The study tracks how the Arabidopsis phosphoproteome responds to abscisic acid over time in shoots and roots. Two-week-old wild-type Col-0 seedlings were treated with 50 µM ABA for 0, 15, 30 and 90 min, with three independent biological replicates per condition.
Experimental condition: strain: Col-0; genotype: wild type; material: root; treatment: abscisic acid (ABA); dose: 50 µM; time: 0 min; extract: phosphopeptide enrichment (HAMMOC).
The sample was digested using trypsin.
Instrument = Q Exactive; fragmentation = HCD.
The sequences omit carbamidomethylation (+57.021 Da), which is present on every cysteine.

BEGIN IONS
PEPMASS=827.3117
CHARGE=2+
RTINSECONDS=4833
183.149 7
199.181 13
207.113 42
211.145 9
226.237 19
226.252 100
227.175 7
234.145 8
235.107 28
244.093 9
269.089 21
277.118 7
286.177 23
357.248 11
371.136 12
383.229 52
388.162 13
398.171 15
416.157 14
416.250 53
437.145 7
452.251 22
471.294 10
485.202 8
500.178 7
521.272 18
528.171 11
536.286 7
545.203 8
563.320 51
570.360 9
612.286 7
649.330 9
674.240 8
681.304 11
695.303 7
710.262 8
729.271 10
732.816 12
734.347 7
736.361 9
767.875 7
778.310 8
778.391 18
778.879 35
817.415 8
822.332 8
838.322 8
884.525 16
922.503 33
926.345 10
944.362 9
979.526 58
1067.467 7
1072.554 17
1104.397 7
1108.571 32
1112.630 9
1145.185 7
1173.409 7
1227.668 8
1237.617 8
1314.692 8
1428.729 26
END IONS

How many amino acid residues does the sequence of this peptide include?
It has 15 residues.

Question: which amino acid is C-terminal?
That is glycine (G).

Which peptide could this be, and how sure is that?
SFYSDESGACS(+79.97)PPLG
Estimated confidence: 0.99

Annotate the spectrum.
mz,ion
286.177,y3
383.229,y4
710.262,y6
838.322,y8
235.107,b2
398.171,b3
485.202,b4
729.271,b6
944.362,b9
1104.397,b10
452.251,y5-H3PO4
612.286,y6-H3PO4
926.345,b9-H2O
1173.409,b11-H3PO4
207.113,a2
Another precursor seems to contribute: IINSDEVQSVVNPIK/2 at m/z 827.96, with b2 227.175, y3 357.248, y4 471.294, y5 570.360, y8 884.525, y10 1112.630, y12 1314.692, y13 1428.729